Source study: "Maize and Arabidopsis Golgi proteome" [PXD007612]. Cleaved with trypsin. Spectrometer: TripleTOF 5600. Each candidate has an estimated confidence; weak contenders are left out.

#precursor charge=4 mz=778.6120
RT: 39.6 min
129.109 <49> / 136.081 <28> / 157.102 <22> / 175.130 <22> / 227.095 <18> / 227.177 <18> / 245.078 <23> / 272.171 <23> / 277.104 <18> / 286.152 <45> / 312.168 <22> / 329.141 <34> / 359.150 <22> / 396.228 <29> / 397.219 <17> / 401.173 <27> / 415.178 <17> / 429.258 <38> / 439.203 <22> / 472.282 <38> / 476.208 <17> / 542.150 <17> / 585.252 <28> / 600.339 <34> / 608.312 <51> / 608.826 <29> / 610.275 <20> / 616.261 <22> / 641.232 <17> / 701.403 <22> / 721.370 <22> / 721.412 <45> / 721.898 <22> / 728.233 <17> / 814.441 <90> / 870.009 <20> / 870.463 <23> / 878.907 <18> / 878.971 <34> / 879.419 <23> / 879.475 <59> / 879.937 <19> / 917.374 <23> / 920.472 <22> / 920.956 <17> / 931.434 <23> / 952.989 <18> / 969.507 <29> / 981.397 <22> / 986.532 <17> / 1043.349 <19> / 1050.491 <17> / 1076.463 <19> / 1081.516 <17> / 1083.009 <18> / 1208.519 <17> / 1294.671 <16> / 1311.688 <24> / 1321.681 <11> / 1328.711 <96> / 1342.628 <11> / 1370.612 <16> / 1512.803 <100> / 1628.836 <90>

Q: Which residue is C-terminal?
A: Residue: arginine (R).

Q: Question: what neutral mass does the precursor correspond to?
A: Using (m/z − 1.00728) × 4, the mass is 3110.419 Da.

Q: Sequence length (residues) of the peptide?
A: 28 residues in total.

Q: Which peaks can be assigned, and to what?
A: 472.282: y4+, 600.339: y5+ +Q, 429.258: y7++ +TR, 986.532: y8+ +E, 608.312: y10++ +ND, 1328.711: y11+ +L, 721.412: y12++ +L, 1512.803: y13+ +A, 814.441: y14++ +D, 878.971: y15++ +E, 157.102: b2+ +GV, 329.141: b4+ +GD, 931.434: b10+, 1208.519: b12+ +YN, 969.507: y8-NH3+, 1311.688: y11-NH3+, 870.463: y15-NH3++, 610.275: b7-H2O+, 1076.463: b11-H2O+, 227.177: int. LL, 245.078: int. ED, 401.173: int. GDID, 879.475: y15++ isotope

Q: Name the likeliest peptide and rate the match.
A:
1. GVGDIDASTDYNM[+15.9949]EDALLNDETRQPLSR | 99%